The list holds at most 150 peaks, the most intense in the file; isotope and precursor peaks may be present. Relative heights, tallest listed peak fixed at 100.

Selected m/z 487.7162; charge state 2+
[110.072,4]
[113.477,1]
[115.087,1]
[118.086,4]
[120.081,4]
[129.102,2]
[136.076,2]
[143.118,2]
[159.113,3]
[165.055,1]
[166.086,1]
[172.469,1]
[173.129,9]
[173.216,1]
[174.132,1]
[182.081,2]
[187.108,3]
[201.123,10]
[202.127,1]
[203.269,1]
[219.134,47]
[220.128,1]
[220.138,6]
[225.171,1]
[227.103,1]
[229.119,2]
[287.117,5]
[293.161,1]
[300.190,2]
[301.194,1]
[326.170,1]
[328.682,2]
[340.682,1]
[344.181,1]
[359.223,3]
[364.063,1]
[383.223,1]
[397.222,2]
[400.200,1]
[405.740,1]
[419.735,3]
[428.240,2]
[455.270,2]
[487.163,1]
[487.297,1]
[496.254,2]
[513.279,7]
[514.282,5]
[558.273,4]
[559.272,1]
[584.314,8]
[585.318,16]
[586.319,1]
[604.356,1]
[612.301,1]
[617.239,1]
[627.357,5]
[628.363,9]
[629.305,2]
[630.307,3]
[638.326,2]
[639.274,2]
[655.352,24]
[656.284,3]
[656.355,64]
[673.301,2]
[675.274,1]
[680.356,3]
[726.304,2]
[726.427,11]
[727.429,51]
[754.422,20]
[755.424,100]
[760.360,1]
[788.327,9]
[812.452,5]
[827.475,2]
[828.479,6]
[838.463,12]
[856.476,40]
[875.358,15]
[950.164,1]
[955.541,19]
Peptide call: VSDDGTLHM, 90%
Modifications: none | Calculated mass: 973.4175 Da | Backbone bonds with an ion: 6 of 8 | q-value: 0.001 | Protein: RNA-binding protein NOB1 (NOB1, Q9ULX3) | Protein's organism: Homo sapiens | Observed mass: 973.418 Da
Marked peaks:
* 287.117 = y2
* 400.200 = y3
* 558.273 = y5
* 673.301 = y6
* 788.327 = y7
* 875.358 = y8
* 187.108 = b2
* 159.113 = a2
* 110.072 = immonium H
* 559.272 = y5 M+1
Apparently also in the isolation window: RLNEAAVTV (2+, m/z 486.78): y1 118.086, y2 219.134, b4 513.279, b5 584.314, b6 655.352, b7 754.422

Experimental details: Origin (species): Homo sapiens. Recorded for this sample: material: primary tumor tissue (colon); clinical group: colorectal adenocarcinoma; extract: HLA class I peptides (W6/32 immunoprecipitation). The spectra come from peptides that were not subjected to protease digestion. Spectra from Orbitrap Ascend.